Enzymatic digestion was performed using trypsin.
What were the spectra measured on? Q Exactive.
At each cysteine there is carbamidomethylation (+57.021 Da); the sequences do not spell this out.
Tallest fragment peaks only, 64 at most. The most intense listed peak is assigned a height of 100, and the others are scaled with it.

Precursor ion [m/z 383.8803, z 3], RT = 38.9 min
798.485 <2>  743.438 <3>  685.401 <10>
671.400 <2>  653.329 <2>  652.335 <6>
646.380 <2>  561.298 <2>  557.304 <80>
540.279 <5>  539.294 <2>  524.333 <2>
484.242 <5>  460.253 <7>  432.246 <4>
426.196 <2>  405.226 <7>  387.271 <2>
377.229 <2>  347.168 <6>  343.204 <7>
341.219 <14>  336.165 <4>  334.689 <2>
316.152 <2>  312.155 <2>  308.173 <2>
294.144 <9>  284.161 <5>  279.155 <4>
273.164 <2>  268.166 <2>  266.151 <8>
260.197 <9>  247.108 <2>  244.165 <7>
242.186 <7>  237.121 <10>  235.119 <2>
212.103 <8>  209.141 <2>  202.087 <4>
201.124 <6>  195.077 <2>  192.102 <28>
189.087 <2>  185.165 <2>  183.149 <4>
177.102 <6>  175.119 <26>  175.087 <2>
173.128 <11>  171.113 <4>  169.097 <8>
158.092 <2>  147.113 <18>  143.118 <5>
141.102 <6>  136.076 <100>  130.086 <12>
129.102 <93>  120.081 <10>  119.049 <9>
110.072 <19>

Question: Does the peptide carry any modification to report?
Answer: No modification to report.

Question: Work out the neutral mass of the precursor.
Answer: With 1.00728 as the proton mass, (m/z − 1.00728) × 3 = 1148.619 Da.

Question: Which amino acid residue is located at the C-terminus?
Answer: It is arginine (R).

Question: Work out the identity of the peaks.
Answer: 175.119 y1 +R; 347.168 y3 +GD; 460.253 y4 +L; 557.304 y5 +P; 279.155 y5(2+); 685.401 y6 +K; 343.204 y6(2+); 798.485 y7 +L; 158.092 y1-17; 539.294 y5-18; 540.279 y5-17; 334.689 y6-17(2+); 247.108 b2-18; 237.121 a2; 143.118 internal LG-28; 171.113 internal LG; 173.128 internal SL-28; 189.087 internal TS; 201.124 internal SL; 242.186 internal LK; 268.166 internal PLG; 136.076 immonium Y

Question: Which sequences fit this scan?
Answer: YTSLKPLGDR
Confidence: 0.99
Next best: n/a

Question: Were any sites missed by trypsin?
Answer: No missed cleavages.